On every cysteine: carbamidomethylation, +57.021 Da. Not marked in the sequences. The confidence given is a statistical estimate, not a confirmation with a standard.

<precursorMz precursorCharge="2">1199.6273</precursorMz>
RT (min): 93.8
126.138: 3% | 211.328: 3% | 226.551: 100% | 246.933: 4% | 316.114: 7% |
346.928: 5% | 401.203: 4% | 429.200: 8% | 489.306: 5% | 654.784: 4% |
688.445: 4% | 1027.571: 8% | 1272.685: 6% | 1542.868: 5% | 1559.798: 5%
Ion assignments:
489.306,y5
1027.571,y10
1272.685,y13
1559.798,y15
316.114,b3
429.200,b4
401.203,a4
Leading candidate: AEDILPTVTWGTSPQDVVAITGK (strong)
Modified residues: none | Elemental formula: C107H172N26O36 | Backbone bonds with an ion: 6 of 22 | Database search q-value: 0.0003 | Measured neutral mass: 2397.240 Da | Stretches of unproven order: A1-D3, L5-V8, T9-W10, G11-S13, P14-V18, A19-K23

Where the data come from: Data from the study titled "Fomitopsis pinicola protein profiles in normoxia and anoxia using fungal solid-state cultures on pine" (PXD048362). Sample origin: Fomitopsis pinicola. Enzymatic digestion was performed using trypsin. Measurements were performed with Orbitrap Exploris 480 as the instrument.